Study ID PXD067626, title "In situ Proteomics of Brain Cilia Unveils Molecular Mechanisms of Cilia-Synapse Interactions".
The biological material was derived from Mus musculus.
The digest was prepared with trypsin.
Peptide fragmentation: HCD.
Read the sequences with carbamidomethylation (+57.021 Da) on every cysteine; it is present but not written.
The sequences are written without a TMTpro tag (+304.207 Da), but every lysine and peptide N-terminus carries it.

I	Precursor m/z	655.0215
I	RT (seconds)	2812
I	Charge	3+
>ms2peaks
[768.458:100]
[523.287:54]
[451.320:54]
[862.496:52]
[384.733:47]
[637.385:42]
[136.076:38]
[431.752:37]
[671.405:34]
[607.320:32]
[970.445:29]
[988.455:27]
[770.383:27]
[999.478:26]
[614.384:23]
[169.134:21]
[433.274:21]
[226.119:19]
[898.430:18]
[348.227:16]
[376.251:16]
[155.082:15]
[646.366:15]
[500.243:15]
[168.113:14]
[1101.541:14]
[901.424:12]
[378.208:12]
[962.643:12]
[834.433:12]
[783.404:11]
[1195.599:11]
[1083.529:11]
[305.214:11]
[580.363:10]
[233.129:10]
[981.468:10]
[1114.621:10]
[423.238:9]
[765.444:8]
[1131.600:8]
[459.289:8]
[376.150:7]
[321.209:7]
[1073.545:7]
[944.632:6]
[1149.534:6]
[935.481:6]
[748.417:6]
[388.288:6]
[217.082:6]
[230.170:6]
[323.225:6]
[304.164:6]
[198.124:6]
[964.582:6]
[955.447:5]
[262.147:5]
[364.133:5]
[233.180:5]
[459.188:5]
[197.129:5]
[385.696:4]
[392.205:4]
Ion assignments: y1 +K at 451.320; y2 +Y at 614.384; y3 +G at 671.405; y4 +P at 768.458; y4^2+ at 384.733; y6 +PV at 964.582; b1 +A at 376.251; b2 +M[Oxidation] at 523.287; b4 +PY at 783.404; b5 +D at 898.430; b6 +T at 999.478; b8 +PV at 1195.599; b2-CH4SO at 459.289; b5-CH4SO at 834.433; b6-CH4SO at 935.481; b6-H2O at 981.468; b8-CH4SO at 1131.600; PG internal at 155.082; PV-CO internal at 169.134; PV internal at 197.129; DT internal at 217.082; PYD internal at 376.150; Imm-Y at 136.076; whole tag at 305.214
Top candidate: AM[Oxidation]PYDTPVPGYK
Est. probability: 0.99
Modified residues: oxidation on M2 | Molecular formula: C78[13C]14H141N15[15N]4O25S | Explained intensity: 50% | Neutral mass: 1962.043 Da